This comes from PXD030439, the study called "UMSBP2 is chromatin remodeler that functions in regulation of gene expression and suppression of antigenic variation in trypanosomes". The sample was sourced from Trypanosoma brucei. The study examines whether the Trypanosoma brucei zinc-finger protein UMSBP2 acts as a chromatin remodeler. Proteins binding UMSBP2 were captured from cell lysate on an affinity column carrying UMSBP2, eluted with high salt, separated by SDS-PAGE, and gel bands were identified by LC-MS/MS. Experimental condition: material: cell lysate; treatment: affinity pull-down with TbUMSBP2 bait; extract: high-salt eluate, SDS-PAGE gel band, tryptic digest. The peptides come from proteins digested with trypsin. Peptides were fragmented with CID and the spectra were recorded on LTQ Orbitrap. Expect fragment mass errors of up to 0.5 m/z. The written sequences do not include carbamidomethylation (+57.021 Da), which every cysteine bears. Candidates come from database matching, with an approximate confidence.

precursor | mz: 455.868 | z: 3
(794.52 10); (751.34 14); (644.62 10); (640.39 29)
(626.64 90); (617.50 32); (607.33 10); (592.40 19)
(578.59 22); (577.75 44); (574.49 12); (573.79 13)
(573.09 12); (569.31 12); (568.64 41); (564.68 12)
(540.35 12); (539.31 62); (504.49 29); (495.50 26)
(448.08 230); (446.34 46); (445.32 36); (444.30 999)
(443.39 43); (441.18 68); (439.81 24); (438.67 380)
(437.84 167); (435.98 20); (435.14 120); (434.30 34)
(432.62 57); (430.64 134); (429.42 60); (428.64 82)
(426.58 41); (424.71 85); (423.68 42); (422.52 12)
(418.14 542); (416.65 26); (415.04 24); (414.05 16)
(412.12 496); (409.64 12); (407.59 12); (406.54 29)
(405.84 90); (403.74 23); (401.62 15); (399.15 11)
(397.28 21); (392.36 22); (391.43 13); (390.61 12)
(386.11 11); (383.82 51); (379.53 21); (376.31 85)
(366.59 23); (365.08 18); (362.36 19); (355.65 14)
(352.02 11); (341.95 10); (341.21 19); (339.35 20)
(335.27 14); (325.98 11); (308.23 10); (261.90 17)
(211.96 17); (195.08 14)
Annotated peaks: 376.31 (y(3)) | 412.12 (y(10)-H2O^3) | 418.14 (y(10)^3) | 430.64 (y(7)-H2O^2) | 504.49 (y(8)^2) | 577.75 (y(9)^2) | 626.64 (y(10)^2) | 640.39 (y(5))
Possible identities: {"NPM(+15.99)EHTTYSNR": "90%"}
Mods: oxidation on M3
Chemical formula: C55H84N18O21S
Calculated mass: 1364.5779 Da
Matched intensity: 29%
Bonds covered: 5 of 10
Source protein: Stress-induced protein sti1, putative (Tb05.26K5.210, Q57ZX0)
Species: Trypanosoma brucei
Observed mass: 1364.582 Da
Order taken from the database: E4-T6, T7-Y8, S9-R11